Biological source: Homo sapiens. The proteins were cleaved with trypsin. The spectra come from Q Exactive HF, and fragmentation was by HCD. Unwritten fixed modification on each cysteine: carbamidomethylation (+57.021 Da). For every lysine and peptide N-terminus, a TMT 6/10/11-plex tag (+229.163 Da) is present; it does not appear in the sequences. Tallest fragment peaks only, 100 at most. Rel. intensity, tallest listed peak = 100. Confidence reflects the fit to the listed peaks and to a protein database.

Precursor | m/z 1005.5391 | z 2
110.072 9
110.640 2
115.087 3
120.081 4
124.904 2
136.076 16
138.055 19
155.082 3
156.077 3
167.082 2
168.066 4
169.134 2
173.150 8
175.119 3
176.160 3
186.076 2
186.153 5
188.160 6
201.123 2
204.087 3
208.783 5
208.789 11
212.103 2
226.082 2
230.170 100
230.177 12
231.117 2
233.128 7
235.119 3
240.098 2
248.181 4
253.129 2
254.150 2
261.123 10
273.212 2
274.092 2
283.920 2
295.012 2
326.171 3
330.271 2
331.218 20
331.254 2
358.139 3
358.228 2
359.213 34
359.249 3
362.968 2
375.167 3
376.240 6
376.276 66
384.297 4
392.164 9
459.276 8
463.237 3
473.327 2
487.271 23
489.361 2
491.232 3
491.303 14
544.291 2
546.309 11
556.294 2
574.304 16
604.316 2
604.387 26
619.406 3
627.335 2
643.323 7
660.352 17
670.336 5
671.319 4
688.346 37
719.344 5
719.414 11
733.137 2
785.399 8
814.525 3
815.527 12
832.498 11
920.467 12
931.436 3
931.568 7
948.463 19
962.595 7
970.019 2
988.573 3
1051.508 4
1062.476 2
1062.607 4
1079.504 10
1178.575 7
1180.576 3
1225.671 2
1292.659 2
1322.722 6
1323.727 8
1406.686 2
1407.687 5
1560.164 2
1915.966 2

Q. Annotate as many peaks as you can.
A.
y1 +K 376.276
y2 +D 491.303
y3 +I 604.387
y4 +D 719.414
y5 +L 832.498
y6 +V 931.568
y7 +M 1062.607
y8 +Y 1225.671
y9 +P 1322.722
b1 +E 359.213
b2 +Q 487.271
b3 +S 574.304
b4 +N 688.346
b5 +P 785.399
b6 +Y 948.463
b7 +M 1079.504
b8 +V 1178.575
b10 +LD 1406.686
y1-NH3 359.249
b3-H2O 556.294
b4-H2O 670.336
b4-NH3 671.319
b6-NH3 931.436
b7-NH3 1062.476
a1 331.218
a2 459.276
a3 546.309
a4 660.352
a6 920.467
a7 1051.508
NP internal 212.103
MV internal 231.117
PY-CO internal 233.128
PY internal 261.123
NPY internal 375.167
PYM internal 392.164
PYMV internal 491.232
PYMVL internal 604.316
PYMVLD internal 719.344
Imm-Y 136.076
cleaved tag 230.170
y9 13C 1323.727

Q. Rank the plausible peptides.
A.
  EQSNPYMVLDIDK	99%

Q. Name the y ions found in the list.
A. y1, y2, y3, y4, y5, y6, y7, y8 and y9.

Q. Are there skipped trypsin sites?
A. Zero.

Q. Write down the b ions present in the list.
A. b1, b2, b3, b4, b5, b6, b7, b8 and b10.